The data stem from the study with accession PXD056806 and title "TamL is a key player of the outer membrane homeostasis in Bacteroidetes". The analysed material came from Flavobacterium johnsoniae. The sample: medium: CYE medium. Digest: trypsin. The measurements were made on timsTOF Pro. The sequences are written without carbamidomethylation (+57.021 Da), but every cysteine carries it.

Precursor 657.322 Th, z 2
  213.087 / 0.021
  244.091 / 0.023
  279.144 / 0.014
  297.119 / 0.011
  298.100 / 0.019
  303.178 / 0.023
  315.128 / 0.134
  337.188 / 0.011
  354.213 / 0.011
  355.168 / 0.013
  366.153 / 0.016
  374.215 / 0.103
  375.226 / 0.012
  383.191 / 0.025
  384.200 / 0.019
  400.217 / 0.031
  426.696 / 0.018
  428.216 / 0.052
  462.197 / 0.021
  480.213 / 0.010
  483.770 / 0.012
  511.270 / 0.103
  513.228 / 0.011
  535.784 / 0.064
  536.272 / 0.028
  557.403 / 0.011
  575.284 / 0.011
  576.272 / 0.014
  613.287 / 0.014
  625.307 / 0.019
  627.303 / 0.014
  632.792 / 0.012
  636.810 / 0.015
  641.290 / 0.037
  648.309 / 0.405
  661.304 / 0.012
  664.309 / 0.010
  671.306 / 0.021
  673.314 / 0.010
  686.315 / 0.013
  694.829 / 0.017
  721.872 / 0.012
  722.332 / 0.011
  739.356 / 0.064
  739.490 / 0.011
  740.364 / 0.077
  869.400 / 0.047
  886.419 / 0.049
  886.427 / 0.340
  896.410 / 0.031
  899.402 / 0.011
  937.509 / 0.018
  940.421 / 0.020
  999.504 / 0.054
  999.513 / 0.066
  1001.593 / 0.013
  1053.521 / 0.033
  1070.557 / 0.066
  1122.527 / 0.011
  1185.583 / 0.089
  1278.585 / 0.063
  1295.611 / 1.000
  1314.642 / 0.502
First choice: QDAIFNNHAQR [confident]
Modifications: none; Monoisotopic mass: 1312.6272 Da; Backbone bonds with an ion: 9 of 10; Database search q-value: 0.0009; From protein: TonB-linked outer membrane protein, SusC/RagA family (SAMN05444388_101374, A0A1M5GE35); Protein positions: 296-306; Measured neutral mass: 1312.629 Da
Fragment ions: b2+ 244.091, b3-H2O+ 297.119, b3-NH3+ 298.100, y2+ 303.178, b3+ 315.128, int. NNH 366.153, y3+ 374.215, a4+ 400.217, b4+ 428.216, b8-NH3++ 462.197, y4+ 511.270, y9++ 535.784, b5+ 575.284, y5+ 625.307, prec-H2O++ 648.309, b6-H2O+ 671.306, y6-NH3+ 722.332, y6+ 739.356, y7-NH3+ 869.400, y7+ 886.427, b8+ 940.421, y8+ 999.513, y9-NH3+ 1053.521, y9+ 1070.557, y10+ 1185.583